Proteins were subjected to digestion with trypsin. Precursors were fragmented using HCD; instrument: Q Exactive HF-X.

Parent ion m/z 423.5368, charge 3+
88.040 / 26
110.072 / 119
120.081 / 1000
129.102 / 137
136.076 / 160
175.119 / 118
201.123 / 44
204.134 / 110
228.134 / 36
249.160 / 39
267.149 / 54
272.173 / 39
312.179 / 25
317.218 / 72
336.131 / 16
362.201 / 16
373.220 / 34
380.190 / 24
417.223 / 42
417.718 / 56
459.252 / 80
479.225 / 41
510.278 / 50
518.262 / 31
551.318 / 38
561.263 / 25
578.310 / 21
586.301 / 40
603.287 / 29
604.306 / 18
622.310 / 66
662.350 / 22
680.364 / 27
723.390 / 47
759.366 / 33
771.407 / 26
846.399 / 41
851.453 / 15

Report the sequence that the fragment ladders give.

For the precursor at m/z 423.5368 in charge state 3+, the neutral mass is 1267.589 Da.

The y series goes from the C-terminus, and its starting value is water plus a proton (19.018):
y1 175.119: +156.101 = R
y2 312.179: +137.060 = H
y3 459.252: +147.073 = F
y4 622.310: +163.058 = Y
y5 759.366: +137.056 = H
y6 846.399: +87.033 = S
Remainder from the last y ion to MH+: 422.20 = a gap, not read here

That gives (422.20 Da)SHYFHR; these steps do not settle the rest.

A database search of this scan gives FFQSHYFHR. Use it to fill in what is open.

FFQ weighs 422.195, for the gap of 422.20.
The peptide's calculated mass is 1267.589 Da.

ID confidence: 0.99
Labelled peaks: y1 (175.119); y2 (312.179); y3 (459.252); y4 (622.310); y5 (759.366); y5++ (380.190); y6 (846.399); y8++ (561.263); b7++ (479.225); a2 (267.149); H immonium (110.072); F immonium (120.081); Y immonium (136.076)
Probably co-isolated: M[Oxidation]KEIAEAYLGK/3 at m/z 423.56, with y2 (204.134); y3 (317.218); b4 (518.262); y5 (551.318); y6 (680.364)